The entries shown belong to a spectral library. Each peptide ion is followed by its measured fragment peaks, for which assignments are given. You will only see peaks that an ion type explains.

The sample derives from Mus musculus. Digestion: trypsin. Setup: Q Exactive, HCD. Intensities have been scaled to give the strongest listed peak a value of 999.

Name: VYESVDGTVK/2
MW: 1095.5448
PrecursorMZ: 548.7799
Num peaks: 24
130.086 34 y1-NH3+
136.076 999 imm. Y
147.113 72 y1+
235.144 691 a2+
240.135 12 internal GTV-H2O
246.181 56 y2+
256.092 17 internal DGT-H2O
258.144 11 internal GTV
263.139 176 b2+
265.118 67 internal YE-CO
274.104 22 internal DGT
293.113 78 internal YE
347.231 24 y3+
386.240 41 y4-H2O+
392.183 22 b3+
404.249 193 y4+
461.205 10 b4-H2O+
501.270 11 y5-H2O+
519.277 106 y5+
618.349 58 y6+
705.377 283 y7+
816.407 140 y8-H2O+
834.419 412 y8+
997.482 146 y9+
Match confidence: 0.99